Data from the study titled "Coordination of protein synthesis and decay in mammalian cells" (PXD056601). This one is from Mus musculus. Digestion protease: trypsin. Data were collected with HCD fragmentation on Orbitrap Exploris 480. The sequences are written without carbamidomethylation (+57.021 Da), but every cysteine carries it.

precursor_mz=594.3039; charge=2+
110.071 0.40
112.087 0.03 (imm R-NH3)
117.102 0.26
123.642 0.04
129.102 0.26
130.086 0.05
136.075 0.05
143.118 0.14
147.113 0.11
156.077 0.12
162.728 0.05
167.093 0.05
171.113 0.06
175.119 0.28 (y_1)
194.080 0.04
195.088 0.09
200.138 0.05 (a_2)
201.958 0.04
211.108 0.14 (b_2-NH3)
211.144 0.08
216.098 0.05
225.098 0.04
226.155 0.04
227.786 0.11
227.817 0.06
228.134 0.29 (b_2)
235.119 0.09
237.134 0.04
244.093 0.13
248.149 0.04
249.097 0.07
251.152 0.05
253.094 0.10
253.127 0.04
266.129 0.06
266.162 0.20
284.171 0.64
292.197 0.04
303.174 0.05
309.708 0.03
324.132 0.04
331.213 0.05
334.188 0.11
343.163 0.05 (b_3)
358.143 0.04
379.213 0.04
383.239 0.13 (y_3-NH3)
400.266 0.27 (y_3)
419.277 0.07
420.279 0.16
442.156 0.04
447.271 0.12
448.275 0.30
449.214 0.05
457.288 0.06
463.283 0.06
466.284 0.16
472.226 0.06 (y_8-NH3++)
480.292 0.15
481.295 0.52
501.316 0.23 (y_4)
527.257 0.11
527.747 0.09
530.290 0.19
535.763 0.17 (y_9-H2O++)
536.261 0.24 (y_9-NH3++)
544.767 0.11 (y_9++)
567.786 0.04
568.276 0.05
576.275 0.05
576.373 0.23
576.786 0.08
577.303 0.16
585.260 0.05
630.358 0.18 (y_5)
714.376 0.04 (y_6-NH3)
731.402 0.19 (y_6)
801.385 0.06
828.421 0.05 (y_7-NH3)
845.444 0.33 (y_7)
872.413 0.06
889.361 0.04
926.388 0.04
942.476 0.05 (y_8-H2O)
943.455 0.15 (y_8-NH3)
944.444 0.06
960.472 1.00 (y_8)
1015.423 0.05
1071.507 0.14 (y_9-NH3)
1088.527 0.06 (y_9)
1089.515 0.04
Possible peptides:
1) VQDNTETPKR (99%)
Calculated mass: 1186.5942 Da
Precursor mass error: -0.8 ppm
Bond coverage: 8 of 9